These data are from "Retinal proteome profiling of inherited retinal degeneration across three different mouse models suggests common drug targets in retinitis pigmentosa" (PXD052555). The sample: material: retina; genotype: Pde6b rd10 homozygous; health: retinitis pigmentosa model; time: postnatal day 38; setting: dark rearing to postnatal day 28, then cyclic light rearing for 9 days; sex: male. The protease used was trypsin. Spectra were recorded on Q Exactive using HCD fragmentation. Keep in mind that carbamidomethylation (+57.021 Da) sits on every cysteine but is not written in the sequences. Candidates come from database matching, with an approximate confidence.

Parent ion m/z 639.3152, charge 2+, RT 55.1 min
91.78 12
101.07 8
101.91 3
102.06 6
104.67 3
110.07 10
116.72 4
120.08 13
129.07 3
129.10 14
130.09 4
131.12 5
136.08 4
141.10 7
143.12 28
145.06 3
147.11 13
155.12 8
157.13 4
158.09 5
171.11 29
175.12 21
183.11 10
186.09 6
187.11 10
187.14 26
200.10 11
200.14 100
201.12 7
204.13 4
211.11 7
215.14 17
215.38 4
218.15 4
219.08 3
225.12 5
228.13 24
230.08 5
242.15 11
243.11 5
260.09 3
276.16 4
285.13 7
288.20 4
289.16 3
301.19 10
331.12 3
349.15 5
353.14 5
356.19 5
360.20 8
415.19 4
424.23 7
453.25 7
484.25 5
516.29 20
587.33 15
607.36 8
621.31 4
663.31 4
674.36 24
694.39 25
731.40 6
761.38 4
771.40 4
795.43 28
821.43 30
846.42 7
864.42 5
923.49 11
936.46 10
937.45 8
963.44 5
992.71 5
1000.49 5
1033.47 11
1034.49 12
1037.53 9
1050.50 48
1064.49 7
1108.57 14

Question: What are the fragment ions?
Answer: 175.12 [y_1]; 289.16 [y_2]; 360.20 [y_3]; 516.29 [y_5]; 587.33 [y_6]; 674.36 [y_7]; 821.43 [y_8]; 936.46 [y_9]; 1050.50 [y_10]; 228.13 [b_2]; 158.09 [y_1-NH3]; 1033.47 [y_10-NH3]; 211.11 [b_2-NH3]; 200.14 [a_2]; 120.08 [Imm-F]

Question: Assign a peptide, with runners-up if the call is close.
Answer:
- NINDFSAGVANR	99%

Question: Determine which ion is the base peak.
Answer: m/z 200.14 is assigned as a_2, that is, the first 2 residues (NI), charge 1+, minus CO.

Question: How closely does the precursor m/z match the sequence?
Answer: Calculation gives m/z 639.3153, hence an error of -0.1 ppm.